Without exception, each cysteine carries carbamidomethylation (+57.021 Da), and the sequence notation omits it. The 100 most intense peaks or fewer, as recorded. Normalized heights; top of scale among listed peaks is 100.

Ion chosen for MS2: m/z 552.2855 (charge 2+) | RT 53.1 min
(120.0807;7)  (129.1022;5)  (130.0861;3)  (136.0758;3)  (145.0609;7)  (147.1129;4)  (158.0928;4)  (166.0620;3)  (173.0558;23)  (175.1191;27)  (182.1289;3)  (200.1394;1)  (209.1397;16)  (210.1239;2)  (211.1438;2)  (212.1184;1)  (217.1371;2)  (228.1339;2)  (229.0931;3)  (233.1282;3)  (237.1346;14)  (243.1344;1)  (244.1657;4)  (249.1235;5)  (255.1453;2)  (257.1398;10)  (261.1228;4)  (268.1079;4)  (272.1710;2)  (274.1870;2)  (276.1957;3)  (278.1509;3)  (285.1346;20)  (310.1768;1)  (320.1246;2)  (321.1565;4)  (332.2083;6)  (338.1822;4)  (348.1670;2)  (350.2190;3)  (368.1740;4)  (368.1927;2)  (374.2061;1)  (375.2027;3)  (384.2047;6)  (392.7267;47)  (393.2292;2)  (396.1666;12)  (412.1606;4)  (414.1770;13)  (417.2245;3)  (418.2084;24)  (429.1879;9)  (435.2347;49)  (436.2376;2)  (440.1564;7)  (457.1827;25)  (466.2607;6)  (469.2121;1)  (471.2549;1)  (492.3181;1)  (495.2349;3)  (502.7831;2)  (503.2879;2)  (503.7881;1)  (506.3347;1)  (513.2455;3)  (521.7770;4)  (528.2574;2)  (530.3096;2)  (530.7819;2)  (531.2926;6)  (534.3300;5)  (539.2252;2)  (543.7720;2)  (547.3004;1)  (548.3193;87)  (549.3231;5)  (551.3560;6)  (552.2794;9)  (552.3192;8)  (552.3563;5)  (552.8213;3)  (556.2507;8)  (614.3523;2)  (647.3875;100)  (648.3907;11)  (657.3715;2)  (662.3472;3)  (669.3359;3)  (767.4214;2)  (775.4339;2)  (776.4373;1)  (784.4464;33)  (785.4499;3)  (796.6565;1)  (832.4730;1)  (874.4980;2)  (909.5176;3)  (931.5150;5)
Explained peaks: 175.1191 [y1 +R]; 338.1822 [y2 +Y]; 435.2347 [y3 +P]; 548.3193 [y4 +L]; 647.3875 [y5 +V]; 784.4464 [y6 +H]; 392.7267 [y6²⁺]; 931.5150 [y7 +F]; 466.2607 [y7²⁺]; 173.0558 [b1 +(carb)-E]; 320.1246 [b2 +F]; 457.1827 [b3 +H]; 556.2507 [b4 +V]; 669.3359 [b5 +L]; 158.0928 [y1-NH3]; 321.1565 [y2-NH3]; 417.2245 [y3-H2O]; 418.2084 [y3-NH3]; 530.3096 [y4-H2O]; 531.2926 [y4-NH3]; 767.4214 [y6-NH3]; 145.0609 [a1]; 429.1879 [a3]; 528.2574 [a4]; 543.7720 [precursor-NH3²⁺]; 209.1397 [int HV-CO]; 211.1438 [int LP]; 233.1282 [int PY-CO]; 237.1346 [int HV]; 257.1398 [int FH-CO]; 261.1228 [int PY]; 285.1346 [int FH]; 350.2190 [int HVL]; 374.2061 [int LPY]; 384.2047 [int FHV]; 120.0807 [F immonium]; 136.0758 [Y immonium]; 393.2292 [y6²⁺ 13C]; 436.2376 [y3 13C]; 549.3231 [y4 13C]; 648.3907 [y5 13C]; 785.4499 [y6 13C]
Likeliest peptide: (carb)-EFHVLPYR (prob. 99%)
Modified residues: carbamylation on the N-terminus
Elemental formula: C52H74N14O13
Error: +0.4 ppm

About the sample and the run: Sample organism: Homo sapiens. The sample: clinical group: histologically normal; time: adult; material: CD4+ T cells; extract: basic reversed-phase peptide fractionation; method: basic reversed-phase fractionation, LTQ Orbitrap Elite; fraction: 11. Digested with trypsin. Fragmentation type: HCD.